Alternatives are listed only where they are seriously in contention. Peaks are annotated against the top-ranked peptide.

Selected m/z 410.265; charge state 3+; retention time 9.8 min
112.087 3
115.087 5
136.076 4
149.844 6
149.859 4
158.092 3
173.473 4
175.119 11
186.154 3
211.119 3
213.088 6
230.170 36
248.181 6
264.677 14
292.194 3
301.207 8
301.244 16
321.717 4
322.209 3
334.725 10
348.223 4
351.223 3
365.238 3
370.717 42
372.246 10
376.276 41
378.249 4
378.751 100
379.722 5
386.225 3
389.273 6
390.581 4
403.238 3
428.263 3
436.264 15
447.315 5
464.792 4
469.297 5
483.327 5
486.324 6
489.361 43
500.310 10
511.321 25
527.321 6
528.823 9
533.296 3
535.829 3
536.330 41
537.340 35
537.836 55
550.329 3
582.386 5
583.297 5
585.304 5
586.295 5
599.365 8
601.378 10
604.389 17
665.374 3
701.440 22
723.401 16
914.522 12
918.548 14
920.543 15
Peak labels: [(376.276, "y1"), (489.361, "y2"), (604.389, "y3"), (701.440, "y4"), (351.223, "y4++"), (464.792, "y6++"), (301.207, "b1"), (372.246, "b2"), (264.677, "b3++"), (370.717, "b5++"), (511.321, "b3-NH3"), (723.401, "b5-NH3"), (112.087, "imm(R-NH3)"), (230.170, "cleaved tag")]
First choice: (tmt)-AARPDLK(tmt) (confidence 99%)
Modified residues: a TMT 6/10/11-plex tag on the N-terminus and a TMT 6/10/11-plex tag on K7
Molecular formula: C49[13C]8H99N13[15N]2O14
Theoretical neutral mass: 1227.7705 Da
Intensity explained: 36%
Source protein: pyruvate, phosphate dikinase (CHLRE_17g734548v5, A0A2K3CR97)
Taxon: Chlamydomonas reinhardtii

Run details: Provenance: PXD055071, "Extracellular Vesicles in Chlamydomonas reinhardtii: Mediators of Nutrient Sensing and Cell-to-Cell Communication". The sample analysed here came from Chlamydomonas reinhardtii. Sample details: material: extracellular vesicles from culture medium. Digestion protease: trypsin. Note that the data were acquired on Orbitrap Fusion with HCD fragmentation.